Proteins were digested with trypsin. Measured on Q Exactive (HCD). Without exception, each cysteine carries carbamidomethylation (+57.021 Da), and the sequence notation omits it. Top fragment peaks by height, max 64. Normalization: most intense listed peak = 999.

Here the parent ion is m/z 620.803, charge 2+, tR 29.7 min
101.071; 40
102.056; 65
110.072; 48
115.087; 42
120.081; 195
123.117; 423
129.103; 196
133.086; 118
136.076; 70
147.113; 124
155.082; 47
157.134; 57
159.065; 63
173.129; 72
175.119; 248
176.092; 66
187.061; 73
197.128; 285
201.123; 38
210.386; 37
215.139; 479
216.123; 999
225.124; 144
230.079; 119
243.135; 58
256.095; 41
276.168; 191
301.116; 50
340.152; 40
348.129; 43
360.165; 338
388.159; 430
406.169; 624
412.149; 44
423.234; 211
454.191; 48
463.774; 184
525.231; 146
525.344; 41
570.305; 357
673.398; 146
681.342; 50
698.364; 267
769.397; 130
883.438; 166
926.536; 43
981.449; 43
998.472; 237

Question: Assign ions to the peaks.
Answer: 175.119 y1 +R; 276.168 y2 +T; 423.234 y3 +F; 570.305 y4 +F; 698.364 y5 +Q; 769.397 y6 +A; 883.438 y7 +N; 998.472 y8 +D; 243.135 b2 +EL; 681.342 y5-NH3; 981.449 y8-NH3; 225.124 b2-H2O; 340.152 b3-H2O; 454.191 b4-H2O; 525.231 b5-H2O; 102.056 a1; 215.139 a2; 301.116 DNA internal; 101.071 immonium Q; 120.081 immonium F

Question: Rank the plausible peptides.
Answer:
- ELDNAQFFTR, 99%

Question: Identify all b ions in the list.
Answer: b2.

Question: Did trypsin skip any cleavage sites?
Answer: Missed cleavages: none.

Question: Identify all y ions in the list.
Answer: y1, y2, y3, y4, y5, y6, y7 and y8.